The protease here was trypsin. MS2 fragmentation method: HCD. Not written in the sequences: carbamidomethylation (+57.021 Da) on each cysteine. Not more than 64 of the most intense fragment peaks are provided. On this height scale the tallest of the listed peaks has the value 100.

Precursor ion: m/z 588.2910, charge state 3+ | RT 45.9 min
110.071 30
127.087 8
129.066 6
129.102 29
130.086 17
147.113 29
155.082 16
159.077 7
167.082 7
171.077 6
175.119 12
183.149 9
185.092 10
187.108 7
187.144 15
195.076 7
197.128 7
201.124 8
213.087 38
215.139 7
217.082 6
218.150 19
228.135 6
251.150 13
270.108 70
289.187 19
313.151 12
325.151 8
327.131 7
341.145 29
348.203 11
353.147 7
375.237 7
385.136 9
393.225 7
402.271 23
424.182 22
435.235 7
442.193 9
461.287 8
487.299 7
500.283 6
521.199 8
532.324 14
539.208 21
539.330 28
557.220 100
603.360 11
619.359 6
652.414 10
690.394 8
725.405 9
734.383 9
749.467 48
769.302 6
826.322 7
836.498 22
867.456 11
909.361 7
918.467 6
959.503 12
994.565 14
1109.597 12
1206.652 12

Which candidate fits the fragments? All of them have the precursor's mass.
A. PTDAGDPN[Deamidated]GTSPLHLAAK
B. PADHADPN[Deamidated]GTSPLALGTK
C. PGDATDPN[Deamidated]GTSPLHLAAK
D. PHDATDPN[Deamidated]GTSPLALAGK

C

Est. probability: 99%
Peak identities: imm H at 110.071, a_2 at 127.087, y_1-H2O at 129.102, y_1-NH3 at 130.086, y_1 at 147.113, b_2 at 155.082, int. GT at 159.077, int. SP-H2O at 167.082, int. SP at 185.092, y_2-NH3 at 201.124, int. DP at 213.087, int. TD at 217.082, y_2 at 218.150, int. LH at 251.150, b_3 at 270.108, y_3 at 289.187, a_4 at 313.151, b_4 at 341.145, int. PLH at 348.203, y_7^2 at 375.237, int. DPN[Deamidated]G at 385.136, int. HLAA at 393.225, y_4 at 402.271, b_5-H2O at 424.182, int. SPLH at 435.235, b_5 at 442.193, int. PLHL at 461.287, int. PLHLA at 532.324, b_6-H2O at 539.208, y_5 at 539.330, b_6 at 557.220, int. PLHLAA at 603.360, y_6 at 652.414, y_7 at 749.467, b_8 at 769.302, b_9 at 826.322, y_8 at 836.498, b_10-H2O at 909.361, y_10 at 994.565, y_11 at 1109.597, y_12 at 1206.652